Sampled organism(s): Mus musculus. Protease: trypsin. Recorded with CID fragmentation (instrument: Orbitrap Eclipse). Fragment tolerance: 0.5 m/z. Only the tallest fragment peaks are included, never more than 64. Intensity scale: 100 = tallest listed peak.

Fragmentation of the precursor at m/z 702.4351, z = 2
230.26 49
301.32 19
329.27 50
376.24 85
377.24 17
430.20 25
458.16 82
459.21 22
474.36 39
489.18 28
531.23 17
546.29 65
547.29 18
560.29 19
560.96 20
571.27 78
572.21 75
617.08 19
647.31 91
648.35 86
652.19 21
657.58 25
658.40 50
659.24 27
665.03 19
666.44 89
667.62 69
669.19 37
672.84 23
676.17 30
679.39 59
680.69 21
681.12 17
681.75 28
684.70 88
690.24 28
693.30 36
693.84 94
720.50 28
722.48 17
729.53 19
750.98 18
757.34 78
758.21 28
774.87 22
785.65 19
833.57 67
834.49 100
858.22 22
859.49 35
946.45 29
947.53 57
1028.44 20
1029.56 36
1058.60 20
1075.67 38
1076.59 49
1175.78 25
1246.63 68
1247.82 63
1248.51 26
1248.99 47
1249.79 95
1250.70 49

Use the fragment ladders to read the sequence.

The precursor's neutral mass is 1402.856 Da, given m/z 702.4351 and charge 2+.

In the y series, reading runs from the C-terminus and begins at water plus a proton (19.018):
y1 376.24: +357.22 = K(+229.16)
y2 489.18: +112.94 = L/I
y3 546.29: +57.11 = G
y4 647.31: +101.02 = T
y5 833.57: +186.26 = W
y6 946.45: +112.88 = L/I
y7 1075.67: +129.22 = E
Step from the last y ion to MH+: 328.19 = V with the terminal +229.16

b series, reading in from the N-terminus, initial value a proton (1.007):
b1 329.27: +328.26 = V with the terminal +229.16
b2 458.16: +128.89 = E
b3 571.27: +113.11 = L/I
b4 757.34: +186.07 = W
b ion 1028.44: +271.10 = a gap, perhaps D + R
Delta (MH+ - H2O - last b): 357.41 = K(+229.16)

The matched peptide reads [TMT6plex]-VELWTGIK[TMT6plex] and has a calculated mass of 1402.859 Da. These steps cannot tell L from I.

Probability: 99%
Fragment matches:
ion	m/z
b1	329.27
y1	376.24
y1 iso1	377.24
a2	430.20
b2	458.16
b2 iso1	459.21
y2	489.18
y3	546.29
y3 iso1	547.29
b3	571.27
y4	647.31
precursor-H2O^2	693.30
b4	757.34
b4 iso1	758.21
y5	833.57
y6	946.45
b7	1028.44
y7-NH3	1058.60
y7	1075.67